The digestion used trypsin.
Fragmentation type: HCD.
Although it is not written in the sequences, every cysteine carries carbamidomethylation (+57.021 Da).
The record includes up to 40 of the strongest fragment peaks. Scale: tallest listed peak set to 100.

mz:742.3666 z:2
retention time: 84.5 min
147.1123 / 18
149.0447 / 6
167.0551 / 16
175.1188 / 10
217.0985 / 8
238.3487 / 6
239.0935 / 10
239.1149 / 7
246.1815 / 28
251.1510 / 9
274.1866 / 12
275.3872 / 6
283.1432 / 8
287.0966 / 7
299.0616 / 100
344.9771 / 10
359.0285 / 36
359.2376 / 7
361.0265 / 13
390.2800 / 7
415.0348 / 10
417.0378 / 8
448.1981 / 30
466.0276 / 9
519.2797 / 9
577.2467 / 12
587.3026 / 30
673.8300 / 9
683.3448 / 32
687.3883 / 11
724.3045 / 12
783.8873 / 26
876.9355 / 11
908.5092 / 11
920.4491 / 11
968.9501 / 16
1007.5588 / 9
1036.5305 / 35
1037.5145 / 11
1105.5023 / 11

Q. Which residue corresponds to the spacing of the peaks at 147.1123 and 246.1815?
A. A gap of 99.0692 fits valine (V), residue mass 99.0684.

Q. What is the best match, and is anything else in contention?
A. YFHEFLQSADVK
Match probability: 99%

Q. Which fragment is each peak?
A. 147.1123 (y1); 246.1815 (y2); 519.2797 (y5); 1036.5305 (y9); 587.3026 (y10^2+); 448.1981 (b3); 577.2467 (b4); 724.3045 (b5); 1105.5023 (b9-H2O); 283.1432 (a2)

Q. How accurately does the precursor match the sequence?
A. By calculation the m/z is 742.3644, which means an error of +2.9 ppm.

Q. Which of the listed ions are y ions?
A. y1, y2, y5, y9 and y10.

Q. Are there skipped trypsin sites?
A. No, none.

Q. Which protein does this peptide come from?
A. Phosphoenolpyruvate synthase (B9G79_03615, A0A1Z3N5G4, Bdellovibrio bacteriovorus), residues 43 to 54.